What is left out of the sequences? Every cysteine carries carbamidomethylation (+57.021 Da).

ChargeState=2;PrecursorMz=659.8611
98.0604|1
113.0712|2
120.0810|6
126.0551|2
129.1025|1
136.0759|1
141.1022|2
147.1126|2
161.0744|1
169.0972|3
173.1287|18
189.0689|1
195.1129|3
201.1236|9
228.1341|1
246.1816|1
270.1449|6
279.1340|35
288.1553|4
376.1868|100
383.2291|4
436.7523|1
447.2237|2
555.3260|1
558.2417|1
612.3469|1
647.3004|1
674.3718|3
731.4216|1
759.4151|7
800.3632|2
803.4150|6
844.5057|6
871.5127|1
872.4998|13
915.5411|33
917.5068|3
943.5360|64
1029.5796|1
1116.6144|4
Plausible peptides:
1. VRDALGFLAPPY: 0.99
Mods: none | Elemental formula: C63H95N15O16 | Theoretical neutral mass: 1317.7081 Da | Matched intensity: 78% | Residues whose order the peaks leave open: V1-L5, P11-Y12
Fragment assignments: 376.1868: y3 | 943.5360: b9 | 279.1340: y2 | 915.5411: a9 | 872.4998: b8 | 759.4151: b7 | 120.0810: Imm-F | 844.5057: a8 | 195.1129: int. PP | 169.0972: int. AP | 447.2237: y4 | 141.1022: int. AP-CO | 136.0759: Imm-Y | 731.4216: a7 | 555.3260: b5 | 436.7523: b8^2 | 612.3469: b6

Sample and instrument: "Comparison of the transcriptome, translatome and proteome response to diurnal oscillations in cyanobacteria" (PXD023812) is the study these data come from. organism=Synechocystis sp. PCC 6803 substr. GT-I. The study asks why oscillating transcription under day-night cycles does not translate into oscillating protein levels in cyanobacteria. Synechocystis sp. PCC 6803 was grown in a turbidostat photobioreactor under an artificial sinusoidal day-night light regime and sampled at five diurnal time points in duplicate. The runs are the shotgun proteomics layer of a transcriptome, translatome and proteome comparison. Conditions of this sample: strain: PCC 6803 substrain GT-I; material: cells; medium: BG-11; setting: turbidostat photobioreactor, artificial day-night light regime, 7% CO2. Digestion enzyme: trypsin. Measured on Q Exactive HF (HCD).